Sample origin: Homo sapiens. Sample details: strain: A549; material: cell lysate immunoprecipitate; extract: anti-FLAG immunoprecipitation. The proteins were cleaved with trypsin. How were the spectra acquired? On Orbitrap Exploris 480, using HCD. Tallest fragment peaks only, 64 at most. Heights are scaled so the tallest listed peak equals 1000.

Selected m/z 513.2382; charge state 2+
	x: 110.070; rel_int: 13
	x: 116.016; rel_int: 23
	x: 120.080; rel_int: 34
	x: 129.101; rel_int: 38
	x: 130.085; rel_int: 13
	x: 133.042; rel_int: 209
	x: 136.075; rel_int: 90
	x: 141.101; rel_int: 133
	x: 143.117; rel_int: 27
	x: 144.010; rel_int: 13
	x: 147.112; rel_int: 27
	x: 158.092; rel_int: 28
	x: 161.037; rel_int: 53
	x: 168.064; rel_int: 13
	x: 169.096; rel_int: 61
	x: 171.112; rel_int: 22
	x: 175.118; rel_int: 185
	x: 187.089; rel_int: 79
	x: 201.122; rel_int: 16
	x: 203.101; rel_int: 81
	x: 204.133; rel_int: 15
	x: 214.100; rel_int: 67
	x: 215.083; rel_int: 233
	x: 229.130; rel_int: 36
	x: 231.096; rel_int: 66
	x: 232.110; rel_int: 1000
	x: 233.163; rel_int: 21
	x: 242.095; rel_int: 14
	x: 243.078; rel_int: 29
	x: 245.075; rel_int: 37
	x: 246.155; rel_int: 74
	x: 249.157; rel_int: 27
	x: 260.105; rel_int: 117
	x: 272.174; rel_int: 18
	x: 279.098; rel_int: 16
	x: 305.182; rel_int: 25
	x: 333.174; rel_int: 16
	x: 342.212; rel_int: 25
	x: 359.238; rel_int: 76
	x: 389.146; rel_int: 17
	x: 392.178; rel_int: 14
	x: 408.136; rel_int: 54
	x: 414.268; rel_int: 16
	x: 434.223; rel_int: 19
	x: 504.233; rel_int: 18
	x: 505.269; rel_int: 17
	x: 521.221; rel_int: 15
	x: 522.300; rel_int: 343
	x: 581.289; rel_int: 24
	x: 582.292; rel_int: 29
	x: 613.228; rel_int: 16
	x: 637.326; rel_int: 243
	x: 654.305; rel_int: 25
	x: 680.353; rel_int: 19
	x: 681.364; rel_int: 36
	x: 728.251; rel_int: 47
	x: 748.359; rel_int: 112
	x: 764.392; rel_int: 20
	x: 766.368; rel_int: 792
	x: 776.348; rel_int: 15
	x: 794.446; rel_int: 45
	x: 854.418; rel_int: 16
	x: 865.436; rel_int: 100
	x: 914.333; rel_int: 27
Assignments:
133.042,a1
136.075,imm. Y
158.092,y1-NH3
175.118,y1
229.130,y2-NH3
232.110,a2
242.095,b2-H2O
245.075,internal-ED
246.155,y2
260.105,b2
279.098,internal-DY
342.212,y3-NH3
359.238,y3
389.146,b3
392.178,internal-DYL
408.136,internal-EDY
504.233,prec-H2O²⁺
505.269,y4-NH3
521.221,internal-EDYL
522.300,y4
637.326,y5
748.359,y6-H2O
766.368,y6
865.436,y7
Possible sequences:
1. C(cam)VEDYLAR | 0.99
PTMs: carbamidomethylation on C1; Formula: C43H68N12O15S; Cleavages seen: 7 of 7; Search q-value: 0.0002; From protein: Transforming acidic coiled-coil-containing protein 3 (TACC3, Q9Y6A5); Protein positions: 749-756; Observed mass: 1024.462 Da; Residues the ladder does not order: none
Likely interfering peptide: TEIVFTGEK, charge 2, m/z 512.27; its peaks: y1 147.112, b2 231.096, y3 333.174, y4 434.223, y5 581.289, y6 680.353